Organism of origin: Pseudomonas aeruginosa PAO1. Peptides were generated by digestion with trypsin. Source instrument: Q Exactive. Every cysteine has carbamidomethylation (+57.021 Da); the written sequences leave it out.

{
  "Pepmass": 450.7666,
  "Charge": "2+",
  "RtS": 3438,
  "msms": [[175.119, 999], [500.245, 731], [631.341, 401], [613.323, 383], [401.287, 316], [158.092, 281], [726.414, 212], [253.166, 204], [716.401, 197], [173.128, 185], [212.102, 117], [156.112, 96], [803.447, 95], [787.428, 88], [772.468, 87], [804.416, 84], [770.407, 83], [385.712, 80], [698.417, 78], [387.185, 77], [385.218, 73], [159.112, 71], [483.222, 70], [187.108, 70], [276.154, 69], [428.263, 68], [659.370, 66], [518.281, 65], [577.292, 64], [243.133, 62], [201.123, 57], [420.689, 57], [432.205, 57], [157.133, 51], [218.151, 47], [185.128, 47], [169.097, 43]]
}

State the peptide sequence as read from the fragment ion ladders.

The precursor sits at m/z 450.7666 with charge 2+, so the neutral mass is 899.519 Da.

y series | from C-terminus | start H2O + H+ (19.018):
y1 175.119: +156.101 = R
y3 401.287: +226.168 = tentatively L/I + L/I
y5 631.341: +230.054 = tentatively D + D
What is left from the last y ion to MH+: 269.18 = a gap that may be L/I + R (this step gives no order)

b-ion ladder, read starting at the N-terminus, from a single proton (1.007):
b 385.218: +384.211 = an unread stretch
b 500.245: +115.027 = D
b 613.323: +113.078 = L/I
b 726.414: +113.091 = L/I
MH+ - H2O - last b ion: 156.10 = R

Joining the ladders at b 385.218 and y 631.341: 115.03 = D

What the steps support is <269.18>DDLLR; they leave the rest open. Each L may be isoleucine.

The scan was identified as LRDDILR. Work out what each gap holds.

Gap 269.18 -> LR (269.185)
Total: 899.519 Da calculated, 899.519 Da from the precursor.

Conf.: firm
Fragment assignments: {"158.092": "y1-NH3", "175.119": "y1", "253.166": "b2-NH3", "385.218": "b3", "385.712": "y6-NH3++", "401.287": "y3", "483.222": "b4-NH3", "500.245": "b4", "613.323": "b5", "631.341": "y5", "698.417": "a6", "726.414": "b6", "770.407": "y6-NH3"}